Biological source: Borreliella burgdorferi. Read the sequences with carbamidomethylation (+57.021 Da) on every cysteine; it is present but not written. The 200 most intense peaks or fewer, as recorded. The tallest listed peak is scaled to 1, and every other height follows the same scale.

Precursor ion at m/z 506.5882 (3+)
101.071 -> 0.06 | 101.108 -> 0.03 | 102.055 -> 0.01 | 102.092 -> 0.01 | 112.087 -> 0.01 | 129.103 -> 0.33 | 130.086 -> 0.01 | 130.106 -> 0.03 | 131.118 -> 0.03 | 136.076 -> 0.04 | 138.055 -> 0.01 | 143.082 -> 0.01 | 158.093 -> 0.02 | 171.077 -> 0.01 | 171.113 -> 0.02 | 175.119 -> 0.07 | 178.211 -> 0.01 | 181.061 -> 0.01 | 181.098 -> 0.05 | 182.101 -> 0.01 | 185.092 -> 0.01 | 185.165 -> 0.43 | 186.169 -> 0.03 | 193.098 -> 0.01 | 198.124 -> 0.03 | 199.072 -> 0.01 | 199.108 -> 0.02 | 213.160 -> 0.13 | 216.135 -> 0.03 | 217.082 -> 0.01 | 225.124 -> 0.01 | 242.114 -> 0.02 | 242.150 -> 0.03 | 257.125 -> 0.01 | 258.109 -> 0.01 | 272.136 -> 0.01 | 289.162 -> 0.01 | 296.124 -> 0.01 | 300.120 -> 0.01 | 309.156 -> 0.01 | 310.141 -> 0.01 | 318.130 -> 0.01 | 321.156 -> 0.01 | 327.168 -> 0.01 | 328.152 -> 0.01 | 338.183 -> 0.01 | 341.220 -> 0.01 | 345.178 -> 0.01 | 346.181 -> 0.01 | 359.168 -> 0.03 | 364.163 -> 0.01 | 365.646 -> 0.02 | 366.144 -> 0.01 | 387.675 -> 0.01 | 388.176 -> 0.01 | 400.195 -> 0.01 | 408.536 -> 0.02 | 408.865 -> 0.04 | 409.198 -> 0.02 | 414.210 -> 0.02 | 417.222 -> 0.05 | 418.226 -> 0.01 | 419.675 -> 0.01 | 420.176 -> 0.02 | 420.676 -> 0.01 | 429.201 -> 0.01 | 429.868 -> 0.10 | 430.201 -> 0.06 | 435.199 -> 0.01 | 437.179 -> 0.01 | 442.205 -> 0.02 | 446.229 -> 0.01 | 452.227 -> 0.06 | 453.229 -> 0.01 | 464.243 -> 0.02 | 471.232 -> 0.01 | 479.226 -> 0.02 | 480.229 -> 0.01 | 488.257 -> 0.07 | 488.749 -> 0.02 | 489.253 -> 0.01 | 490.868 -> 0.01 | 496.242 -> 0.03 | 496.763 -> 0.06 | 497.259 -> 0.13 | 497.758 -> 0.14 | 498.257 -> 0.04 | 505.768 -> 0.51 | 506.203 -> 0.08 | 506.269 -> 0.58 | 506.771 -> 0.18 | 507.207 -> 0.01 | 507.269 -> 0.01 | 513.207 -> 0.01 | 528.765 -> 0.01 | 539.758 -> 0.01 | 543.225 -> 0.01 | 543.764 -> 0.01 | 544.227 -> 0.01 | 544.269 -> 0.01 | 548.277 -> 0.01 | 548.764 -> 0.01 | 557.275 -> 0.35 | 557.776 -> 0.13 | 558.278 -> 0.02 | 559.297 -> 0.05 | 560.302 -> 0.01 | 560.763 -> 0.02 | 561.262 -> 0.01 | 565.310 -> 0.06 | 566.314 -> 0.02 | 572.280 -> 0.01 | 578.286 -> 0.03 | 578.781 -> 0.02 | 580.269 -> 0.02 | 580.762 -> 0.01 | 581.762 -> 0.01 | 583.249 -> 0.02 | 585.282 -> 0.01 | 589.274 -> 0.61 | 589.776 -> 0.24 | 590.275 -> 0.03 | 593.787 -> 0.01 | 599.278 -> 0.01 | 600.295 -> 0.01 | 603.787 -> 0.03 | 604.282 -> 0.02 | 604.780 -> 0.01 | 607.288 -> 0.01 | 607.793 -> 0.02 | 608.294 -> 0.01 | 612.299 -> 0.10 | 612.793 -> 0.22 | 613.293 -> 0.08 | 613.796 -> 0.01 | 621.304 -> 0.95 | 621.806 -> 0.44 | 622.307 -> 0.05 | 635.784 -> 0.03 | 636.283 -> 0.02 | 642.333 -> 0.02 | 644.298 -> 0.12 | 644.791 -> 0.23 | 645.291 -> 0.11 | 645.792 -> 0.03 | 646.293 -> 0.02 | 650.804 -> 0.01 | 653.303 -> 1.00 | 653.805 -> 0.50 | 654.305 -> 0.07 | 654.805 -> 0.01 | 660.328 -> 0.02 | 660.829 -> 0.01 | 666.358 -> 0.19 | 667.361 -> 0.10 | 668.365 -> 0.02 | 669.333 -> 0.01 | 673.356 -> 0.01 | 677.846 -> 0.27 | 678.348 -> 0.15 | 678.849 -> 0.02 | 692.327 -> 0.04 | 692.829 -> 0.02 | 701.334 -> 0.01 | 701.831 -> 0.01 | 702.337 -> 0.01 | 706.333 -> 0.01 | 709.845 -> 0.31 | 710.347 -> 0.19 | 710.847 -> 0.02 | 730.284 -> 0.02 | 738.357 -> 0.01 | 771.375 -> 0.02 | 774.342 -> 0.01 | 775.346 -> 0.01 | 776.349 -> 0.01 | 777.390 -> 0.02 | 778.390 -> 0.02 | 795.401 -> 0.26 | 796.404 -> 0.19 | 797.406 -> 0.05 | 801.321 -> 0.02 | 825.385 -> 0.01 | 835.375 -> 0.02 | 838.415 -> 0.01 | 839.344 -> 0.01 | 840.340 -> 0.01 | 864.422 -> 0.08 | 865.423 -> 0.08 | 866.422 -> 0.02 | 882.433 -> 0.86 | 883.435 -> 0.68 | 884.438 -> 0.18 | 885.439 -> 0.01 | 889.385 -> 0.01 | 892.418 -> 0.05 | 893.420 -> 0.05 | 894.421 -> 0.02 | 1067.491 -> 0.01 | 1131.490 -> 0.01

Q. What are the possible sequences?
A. VLQGEREM[+15.9949]AAQNR
ID confidence: near certain, 99%
Other contenders: -

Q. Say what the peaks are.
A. 653.303 y11^2, 621.304 y11-CH4SO^2, 589.274 y10^2, 653.805 y11^2+i, 621.806 y11-CH4SO^2+i, 185.165 a2, 557.275 y10-CH4SO^2, 709.845 y12^2, 677.846 y12-CH4SO^2, 795.401 b7-NH3, 589.776 y10^2+i, 644.791 y11-NH3^2, 710.347 y12^2+i, 796.404 b7-NH3+i, 666.358 b6-NH3, 678.348 y12-CH4SO^2+i, 213.160 b2, 557.776 y10-CH4SO^2+i, 644.298 y11-H2O^2, 645.291 y11-NH3^2+i, 667.361 b6-NH3+i, 175.119 y1, 488.257 y4, 654.305 y11^2+2i, 101.071 immonium Q, 622.307 y11-CH4SO^2+2i, 559.297 y5, 797.406 b7-NH3+2i, 417.222 y3, 496.242 y8^2, 186.169 a2+i, 645.792 y11-NH3^2+2i, 590.275 y10^2+2i, 242.150 internal LQ, 678.849 y12-CH4SO^2+2i, 710.847 y12^2+2i, 642.333 y6-CH4SO, 560.763 y9^2, 464.243 y8-CH4SO^2, 158.093 y1-NH3, 771.375 y7-CH4SO, 646.293 y11-NH3^2+3i, 668.365 b6-NH3+2i, 580.269 y10-H2O^2, 835.375 y7, 558.278 y10-CH4SO^2+2i, 561.262 y9^2+i, 341.220 b3, 272.136 y2-NH3, 706.333 y6, 701.334 y12-NH3^2, 528.765 y9-CH4SO^2, 471.232 y4-NH3, 654.805 y11^2+3i, 289.162 y2, 580.762 y10-NH3^2, 702.337 y12-NH3^2+2i, 560.302 y5+i, 418.226 y3+i, 102.055 immonium E, 701.831 y12-NH3^2+i, 112.087 immonium R-NH3, 400.195 y3-NH3, 489.253 y4+i, 143.082 internal AA